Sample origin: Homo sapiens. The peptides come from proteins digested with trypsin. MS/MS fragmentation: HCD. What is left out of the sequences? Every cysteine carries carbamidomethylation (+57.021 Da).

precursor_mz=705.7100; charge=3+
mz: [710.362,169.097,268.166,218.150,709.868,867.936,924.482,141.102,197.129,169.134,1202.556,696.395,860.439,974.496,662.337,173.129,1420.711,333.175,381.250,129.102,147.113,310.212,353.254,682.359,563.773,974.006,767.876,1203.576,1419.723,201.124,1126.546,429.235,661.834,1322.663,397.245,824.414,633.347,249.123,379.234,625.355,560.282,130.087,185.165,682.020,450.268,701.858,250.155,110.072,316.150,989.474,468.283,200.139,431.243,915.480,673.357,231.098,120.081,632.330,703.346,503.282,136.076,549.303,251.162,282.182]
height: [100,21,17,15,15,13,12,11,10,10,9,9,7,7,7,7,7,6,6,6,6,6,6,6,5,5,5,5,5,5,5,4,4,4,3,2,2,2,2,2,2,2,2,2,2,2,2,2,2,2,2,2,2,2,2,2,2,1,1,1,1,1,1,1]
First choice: APVLSIDPPVHEVEQ(+0.98)GIDAK
Estimated confidence: good, 90%
Next best: none found
Chemical formula: C94H151N23O32; Mass error: +8.8 ppm; Share of listed intensity explained: 81%; Cleavages seen: 15 of 19; Precursor neutral mass: 2114.108 Da; Order not fixed by the main ion series: A1-P2, P9-V10, V13-E14, G16-I17
Fragment assignments: 710.362 is y13^2, 169.097 is b2, 268.166 is b3, 218.150 is y2, 867.936 is y16^2, 924.482 is y17^2, 141.102 is a2, 197.129 is PV internal, 169.134 is PV-CO internal, 696.395 is b7, 860.439 is y8, 662.337 is y12^2 iso1, 333.175 is y3, 381.250 is b4, 129.102 is y1-H2O, 147.113 is y1, 310.212 is PVL internal, 353.254 is a4, 563.773 is y10^2, 974.006 is y18^2, 767.876 is y14^2, 1419.723 is y13, 201.124 is y2-NH3, 1126.546 is y10, 429.235 is y4-NH3, 661.834 is y12^2, 1322.663 is y12, 397.245 is PVLS internal, 824.414 is y15^2, 625.355 is PVLSID internal, 560.282 is PPVHE internal, 130.087 is y1-NH3, 450.268 is b5-H2O, 250.155 is b3-H2O, 110.072 is H immonium, 316.150 is y3-NH3, 989.474 is y9, 468.283 is b5, 200.139 is y2-H2O, 431.243 is PPVH internal, 632.330 is y6, 503.282 is y5